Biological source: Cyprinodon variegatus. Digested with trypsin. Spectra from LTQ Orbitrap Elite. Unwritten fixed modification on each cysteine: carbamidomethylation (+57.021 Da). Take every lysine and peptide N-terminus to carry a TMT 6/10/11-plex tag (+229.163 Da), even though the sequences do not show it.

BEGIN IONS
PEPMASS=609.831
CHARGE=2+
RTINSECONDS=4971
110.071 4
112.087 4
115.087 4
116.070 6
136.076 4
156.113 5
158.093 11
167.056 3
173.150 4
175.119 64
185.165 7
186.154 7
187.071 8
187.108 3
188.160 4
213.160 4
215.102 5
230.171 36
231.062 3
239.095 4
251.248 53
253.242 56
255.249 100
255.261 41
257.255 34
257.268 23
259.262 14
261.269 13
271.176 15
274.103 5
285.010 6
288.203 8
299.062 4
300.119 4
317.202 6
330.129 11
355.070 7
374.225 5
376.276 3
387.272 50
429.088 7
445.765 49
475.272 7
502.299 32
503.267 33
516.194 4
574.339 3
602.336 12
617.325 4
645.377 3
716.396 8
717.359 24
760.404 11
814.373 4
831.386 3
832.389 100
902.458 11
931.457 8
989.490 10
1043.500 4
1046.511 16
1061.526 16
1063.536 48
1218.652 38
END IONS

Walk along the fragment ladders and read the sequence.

A neutral mass of 1217.647 Da follows from the precursor at m/z 609.831 with charge 2+.

y ladder, read from the C-terminal end, beginning with water plus a proton (19.018):
y1 175.119: +156.101 = R
y2 288.203: +113.084 = L/I
y3 387.272: +99.069 = V
y4 502.299: +115.027 = D
y5 617.325: +115.026 = D
y6 716.396: +99.071 = V
y ion 902.458: +186.062 = a gap that may be W, or A + D, or E + G (this step gives no order)
Intact peptide (MH+) less the final y ion: 316.20 = S with the terminal +229.16

b series | from N-terminus | start H+ (1.007):
b1 317.202: +316.195 = S with the terminal +229.16
b2 374.225: +57.023 = G
b3 503.267: +129.042 = E
b4 602.336: +99.069 = V
b5 717.359: +115.023 = D
b6 832.389: +115.030 = D
b7 931.457: +99.068 = V
Gap between the last b ion and the whole peptide (MH+, less water): 269.19 = a gap that may be L/I + R (this step gives no order)

The peptide in the match is SGEVDDVLR, at 1217.645 Da by calculation. The ladders do not distinguish L from I.

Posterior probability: 0.99
Identified fragments: {"immonium R-NH3": 112.087, "y1-NH3": 158.093, "y1": 175.119, "whole tag": 230.171, "y2-NH3": 271.176, "y2": 288.203, "b1": 317.202, "internal VDD": 330.129, "b2": 374.225, "y3": 387.272, "a3": 475.272, "y4": 502.299, "b3": 503.267, "a4": 574.339, "b4": 602.336, "y5": 617.325, "y6": 716.396, "b5": 717.359, "b6-H2O": 814.373, "b6": 832.389, "y8": 902.458, "b7": 931.457, "p": 1218.652}